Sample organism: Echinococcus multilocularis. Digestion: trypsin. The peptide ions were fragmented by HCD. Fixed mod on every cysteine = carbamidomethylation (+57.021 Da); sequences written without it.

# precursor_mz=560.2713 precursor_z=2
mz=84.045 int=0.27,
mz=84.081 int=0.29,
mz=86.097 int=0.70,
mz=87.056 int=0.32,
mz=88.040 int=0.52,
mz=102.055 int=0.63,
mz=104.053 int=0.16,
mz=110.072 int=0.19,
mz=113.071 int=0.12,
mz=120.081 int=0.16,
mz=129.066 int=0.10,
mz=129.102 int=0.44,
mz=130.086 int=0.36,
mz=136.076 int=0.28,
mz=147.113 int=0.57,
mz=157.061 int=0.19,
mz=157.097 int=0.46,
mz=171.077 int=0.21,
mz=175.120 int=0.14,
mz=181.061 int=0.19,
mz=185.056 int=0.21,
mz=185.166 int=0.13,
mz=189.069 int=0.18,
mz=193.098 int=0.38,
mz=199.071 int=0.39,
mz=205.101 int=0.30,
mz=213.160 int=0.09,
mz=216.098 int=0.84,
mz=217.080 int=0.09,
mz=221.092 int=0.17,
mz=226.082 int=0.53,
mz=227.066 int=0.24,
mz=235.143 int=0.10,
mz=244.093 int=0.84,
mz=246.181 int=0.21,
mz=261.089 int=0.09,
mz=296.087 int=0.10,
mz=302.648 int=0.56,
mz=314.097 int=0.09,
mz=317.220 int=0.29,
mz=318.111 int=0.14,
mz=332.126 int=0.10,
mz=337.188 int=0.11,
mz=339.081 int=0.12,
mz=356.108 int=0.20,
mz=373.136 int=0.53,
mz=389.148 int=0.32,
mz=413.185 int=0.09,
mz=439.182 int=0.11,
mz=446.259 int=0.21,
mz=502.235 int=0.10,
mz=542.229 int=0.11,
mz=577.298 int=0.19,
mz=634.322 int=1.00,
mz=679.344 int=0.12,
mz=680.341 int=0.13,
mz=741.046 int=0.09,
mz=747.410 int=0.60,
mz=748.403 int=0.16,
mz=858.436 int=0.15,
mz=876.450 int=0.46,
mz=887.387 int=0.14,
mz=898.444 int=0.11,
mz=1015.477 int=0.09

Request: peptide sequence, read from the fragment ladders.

For precursor m/z 560.2713 and charge 2+: neutral mass 1118.528 Da.

y ladder as read from the C-terminus, with water plus a proton (19.018) as the base:
y1 147.113: +128.095 = K
y2 246.181: +99.068 = V
y3 317.220: +71.039 = A
y4 446.259: +129.039 = E
y5 577.298: +131.039 = M
y6 634.322: +57.024 = G
y7 747.410: +113.088 = L/I
y8 876.450: +129.040 = E
From the last y ion to the intact peptide (MH+): 243.09 = a gap that could be D + Q, or E + N, or G + W

Stepping through the b ions from the N-terminus, beginning from a proton (1.007):
b2 244.093: +243.086 = a gap that could be D + Q, or E + N, or G + W
b3 373.136: +129.043 = E

The steps fix {243.086}ELGMEAVK, where a mass stands for residues that they leave open. I and L are not distinguished.

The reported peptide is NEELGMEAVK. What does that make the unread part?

243.086 = NE (calculated 243.086)
Peptide mass: 1118.528 Da (calculated).

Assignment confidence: 99%
Assigned peaks:
| m/z | ion |
|---|---|
| 84.045 | imm. E-H2O |
| 84.081 | imm. K-NH3 |
| 86.097 | imm. L/I |
| 87.056 | a1+ |
| 102.055 | imm. E |
| 104.053 | imm. M |
| 129.102 | y1-H2O+ |
| 130.086 | y1-NH3+ |
| 147.113 | y1+ |
| 189.069 | GM internal |
| 216.098 | a2+ |
| 226.082 | b2-H2O+ |
| 227.066 | b2-NH3+ |
| 244.093 | b2+ |
| 246.181 | y2+ |
| 261.089 | ME internal |
| 317.220 | y3+ |
| 318.111 | GME internal |
| 332.126 | MEA internal |
| 356.108 | b3-NH3+ |
| 373.136 | b3+ |
| 389.148 | GMEA internal |
| 446.259 | y4+ |
| 577.298 | y5+ |
| 634.322 | y6+ |
| 747.410 | y7+ |
| 858.436 | y8-H2O+ |
| 876.450 | y8+ |